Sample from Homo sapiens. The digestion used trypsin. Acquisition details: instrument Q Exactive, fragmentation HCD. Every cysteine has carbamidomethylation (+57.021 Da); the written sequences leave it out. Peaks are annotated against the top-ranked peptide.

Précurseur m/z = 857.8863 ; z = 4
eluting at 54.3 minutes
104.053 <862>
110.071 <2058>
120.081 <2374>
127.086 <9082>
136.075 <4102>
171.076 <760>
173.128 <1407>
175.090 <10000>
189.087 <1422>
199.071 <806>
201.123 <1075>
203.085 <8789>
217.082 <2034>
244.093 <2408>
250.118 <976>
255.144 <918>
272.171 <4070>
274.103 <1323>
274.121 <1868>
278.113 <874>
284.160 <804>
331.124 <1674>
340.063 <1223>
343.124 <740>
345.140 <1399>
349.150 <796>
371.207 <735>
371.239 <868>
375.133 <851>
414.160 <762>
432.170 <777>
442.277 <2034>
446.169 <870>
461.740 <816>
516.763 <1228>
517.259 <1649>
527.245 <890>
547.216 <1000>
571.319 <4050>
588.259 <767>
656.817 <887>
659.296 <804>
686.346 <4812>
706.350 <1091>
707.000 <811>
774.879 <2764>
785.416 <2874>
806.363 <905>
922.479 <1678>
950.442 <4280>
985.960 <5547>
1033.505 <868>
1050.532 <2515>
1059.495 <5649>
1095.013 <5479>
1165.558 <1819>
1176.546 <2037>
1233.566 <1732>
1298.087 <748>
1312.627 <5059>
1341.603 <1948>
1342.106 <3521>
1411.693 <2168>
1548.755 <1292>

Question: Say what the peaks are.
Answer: 104.053 (imm(M)); 110.071 (imm(H)); 120.081 (imm(F)); 136.075 (imm(Y)); 171.076 (int. TS-H2O); 173.128 (int. SL-CO); 175.090 (a2); 189.087 (int. TS); 199.071 (int. DT-H2O); 201.123 (int. SL); 203.085 (b2); 217.082 (int. DT); 244.093 (int. EN); 250.118 (int. NY-CO); 255.144 (y2-NH3); 272.171 (y2); 274.103 (int. GDT); 274.121 (b3); 278.113 (int. NY); 331.124 (int. SEN); 345.140 (int. AGDT); 349.150 (int. NYA); 371.239 (y3); 375.133 (int. MAGD); 432.170 (int. MYH); 442.277 (y4); 446.169 (b5); 461.740 (y8^2); 516.763 (y9-H2O^2); 517.259 (y9-NH3^2); 547.216 (b6); 571.319 (y5); 656.817 (y11^2); 686.346 (y6); 706.350 (y12^2); 774.879 (y13^2); 785.416 (y7); 922.479 (y8); 950.442 (y16^2); 985.960 (y17^2); 1033.505 (y9-NH3); 1050.532 (y9); 1059.495 (y18^2); 1095.013 (y19^2); 1165.558 (y10); 1176.546 (y20^2); 1233.566 (y21^2); 1298.087 (y22^2); 1312.627 (y11); 1341.603 (y23^2); 1342.106 (y23^2+i); 1411.693 (y12); 1548.755 (y13)

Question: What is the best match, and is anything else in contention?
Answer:
* AMAGDTSLSENYAFAGMYHVFDQHVDEAVPR: confident

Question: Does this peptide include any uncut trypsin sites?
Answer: The peptide contains none.

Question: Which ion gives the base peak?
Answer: Ion a2 is the peak at m/z 175.090: the first 2 residues (AM), charge 1+, minus CO.